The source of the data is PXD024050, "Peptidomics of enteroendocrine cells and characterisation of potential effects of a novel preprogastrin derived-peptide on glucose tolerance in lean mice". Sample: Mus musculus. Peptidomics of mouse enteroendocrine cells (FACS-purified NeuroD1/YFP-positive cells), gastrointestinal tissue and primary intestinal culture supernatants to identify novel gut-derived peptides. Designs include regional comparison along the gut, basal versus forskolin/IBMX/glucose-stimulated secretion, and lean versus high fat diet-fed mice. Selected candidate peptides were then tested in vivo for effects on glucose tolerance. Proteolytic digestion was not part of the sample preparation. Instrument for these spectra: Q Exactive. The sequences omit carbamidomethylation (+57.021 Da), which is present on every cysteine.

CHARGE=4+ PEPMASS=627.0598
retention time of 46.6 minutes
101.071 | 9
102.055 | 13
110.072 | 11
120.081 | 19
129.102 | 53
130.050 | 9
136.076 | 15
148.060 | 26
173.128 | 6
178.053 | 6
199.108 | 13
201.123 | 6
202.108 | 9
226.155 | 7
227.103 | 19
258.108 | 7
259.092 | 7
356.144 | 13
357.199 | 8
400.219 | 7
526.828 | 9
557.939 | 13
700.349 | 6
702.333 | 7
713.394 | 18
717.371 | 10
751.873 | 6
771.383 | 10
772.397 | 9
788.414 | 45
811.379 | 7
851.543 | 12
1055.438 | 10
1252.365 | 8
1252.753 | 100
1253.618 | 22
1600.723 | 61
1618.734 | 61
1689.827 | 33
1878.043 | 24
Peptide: PEEVSKDNPKFMDTVAEKALQE, probability 90%
Monoisotopic mass: 2504.2105 Da
Explained intensity: 51%
Protein match: Clusterin (Clu, Q06890)
Protein positions: 419-440
Protein's organism: Mus musculus
Stretches of unproven order: P1-E2, V4-T14, E17-Q21
Peak labels:
101.07  Imm-Q
102.06  Imm-E
120.08  Imm-F
130.05  y_1-H2O
148.06  y_1
173.13  internal-TV-CO
199.11  a_2
201.12  internal-TV
226.16  internal-PK
227.10  b_2
258.11  y_2-H2O
259.09  y_2-NH3
356.14  b_3
400.22  internal-AEKA
700.35  y_6-NH3
717.37  y_6
771.38  y_7-NH3
788.41  y_7
1253.62  b_11-H2O
1600.72  b_14-H2O
1618.73  b_14